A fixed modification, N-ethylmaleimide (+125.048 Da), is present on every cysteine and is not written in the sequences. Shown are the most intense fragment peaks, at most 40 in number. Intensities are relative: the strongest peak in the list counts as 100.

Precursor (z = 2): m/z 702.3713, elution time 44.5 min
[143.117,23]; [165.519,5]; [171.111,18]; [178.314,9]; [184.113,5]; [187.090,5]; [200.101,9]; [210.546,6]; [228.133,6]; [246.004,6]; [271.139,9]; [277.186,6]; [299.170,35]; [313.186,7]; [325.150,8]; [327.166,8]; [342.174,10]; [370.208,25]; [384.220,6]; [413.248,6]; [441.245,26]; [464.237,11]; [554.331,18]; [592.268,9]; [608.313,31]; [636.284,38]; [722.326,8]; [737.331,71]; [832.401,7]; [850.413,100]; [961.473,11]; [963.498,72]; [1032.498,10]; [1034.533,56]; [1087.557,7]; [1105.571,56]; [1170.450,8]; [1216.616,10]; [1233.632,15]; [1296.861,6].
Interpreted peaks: y4 = 464.237, y6 = 636.284, y7 = 737.331, y8 = 850.413, y9 = 963.498, y10 = 1034.533, y11 = 1105.571, y12 = 1233.632, b2 = 171.111, b3 = 299.170, b4 = 370.208, b5 = 441.245, b6 = 554.331, y8-H2O = 832.401, y11-H2O = 1087.557, y12-NH3 = 1216.616, y12-H2O(2+) = 608.313, a2 = 143.117, a5 = 413.248, int QA = 200.101, int VQ = 228.133, int QAA = 271.139
Interpretation: AVQAAILTGDTSEK 0.99
Modified residues: none
Formula: C59H102N16O23
Precursor error: -1.7 ppm
Explained intensity: 83%
Bond coverage: 8 of 13
Termini: one end was not made by the enzyme
Order not shown by the fragments: A1-V2, G9-D10, T11-K14

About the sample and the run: The study covers Yarrowia lipolytica and Rhodotorula toruloides. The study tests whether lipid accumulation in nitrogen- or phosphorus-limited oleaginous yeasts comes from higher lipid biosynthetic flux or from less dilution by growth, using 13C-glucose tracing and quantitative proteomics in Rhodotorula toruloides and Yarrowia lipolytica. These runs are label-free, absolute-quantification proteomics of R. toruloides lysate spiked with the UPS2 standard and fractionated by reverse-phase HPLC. Recorded for this sample: strain: IFO0880; material: cells; method: label-free data-dependent acquisition, Orbitrap Fusion Lumos. Digestion was done with trypsin. Fragmentation by HCD.